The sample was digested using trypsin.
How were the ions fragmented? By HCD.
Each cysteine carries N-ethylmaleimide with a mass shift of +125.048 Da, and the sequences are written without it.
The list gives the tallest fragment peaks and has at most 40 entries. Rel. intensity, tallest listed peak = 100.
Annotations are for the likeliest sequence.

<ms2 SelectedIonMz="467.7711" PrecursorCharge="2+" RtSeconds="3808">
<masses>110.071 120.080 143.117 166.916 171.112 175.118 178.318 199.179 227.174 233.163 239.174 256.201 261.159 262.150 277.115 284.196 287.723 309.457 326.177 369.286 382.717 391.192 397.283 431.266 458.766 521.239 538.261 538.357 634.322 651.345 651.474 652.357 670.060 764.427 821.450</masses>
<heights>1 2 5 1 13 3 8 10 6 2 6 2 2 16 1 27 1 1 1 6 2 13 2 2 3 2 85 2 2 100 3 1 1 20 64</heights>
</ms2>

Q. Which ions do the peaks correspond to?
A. y1 +R (175.118), y2 +S (262.150), y3 +E (391.192), y4 +F (538.261), y5 +L (651.345), y5++ (326.177), y6 +I (764.427), y6++ (382.717), y7 +G (821.450), b2 +LG (171.112), b3 +I (284.196), b4 +L (397.283), y4-NH3 (521.239), y5-NH3 (634.322), a2 (143.117), a3 (256.201), a4 (369.286), p-H2O++ (458.766), internal IL-CO (199.179), internal IL (227.174), internal LF-CO (233.163), internal LF (261.159), internal GILF (431.266), Imm-F (120.080)

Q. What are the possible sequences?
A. LGILFESR
Est. probability: 99%

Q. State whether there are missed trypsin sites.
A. No missed sites.

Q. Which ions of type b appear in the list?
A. b2, b3 and b4.

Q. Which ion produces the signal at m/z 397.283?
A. Peak m/z 397.283 -> b4: the first 4 residues (LGIL), charge 1+.